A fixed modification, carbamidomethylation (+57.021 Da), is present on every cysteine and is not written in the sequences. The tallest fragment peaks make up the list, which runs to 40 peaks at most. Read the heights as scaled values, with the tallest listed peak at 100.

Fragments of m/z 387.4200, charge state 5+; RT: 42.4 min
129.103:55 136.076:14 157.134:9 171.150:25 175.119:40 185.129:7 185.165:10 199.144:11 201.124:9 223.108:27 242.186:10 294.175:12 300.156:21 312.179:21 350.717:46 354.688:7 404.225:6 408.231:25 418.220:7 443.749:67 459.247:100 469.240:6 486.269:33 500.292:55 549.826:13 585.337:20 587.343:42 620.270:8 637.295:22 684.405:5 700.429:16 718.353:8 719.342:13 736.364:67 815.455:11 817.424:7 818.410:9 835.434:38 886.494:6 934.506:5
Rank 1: SYKNSGVVVLADLKFHR
Certainty: secure
Modified residues: none | Formula: C88H141N25O24 | Theoretical neutral mass: 1932.0581 Da | Explained intensity: 84% | Taxon: Homo sapiens | Measured neutral mass: 1932.064 Da | Stretches of unproven order: S1-G6
Assigned peaks: 459.247 [y3], 443.749 [y7^2], 736.364 [b7], 500.292 [y8^2], 350.717 [y5^2], 587.343 [y4], 175.119 [y1], 835.434 [b8], 223.108 [a2], 408.231 [y6^2], 171.150 [int(VV-28)], 637.295 [b6], 312.179 [y2], 300.156 [int(LAD)], 700.429 [y5], 136.076 [Y immonium], 549.826 [y9^2], 719.342 [b7-17], 294.175 [y4^2], 815.455 [y6], 199.144 [int(VV)], 242.186 [int(LK)], 157.134 [int(LA-28)], 818.410 [b8-17], 718.353 [b7-18], 620.270 [b6-17], 185.129 [int(LA)], 418.220 [b8^2], 817.424 [b8-18], 886.494 [y7], 934.506 [b9]

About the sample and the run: Sample from Homo sapiens. Peptides were produced with trypsin as the protease. The experiment used HCD for fragmentation.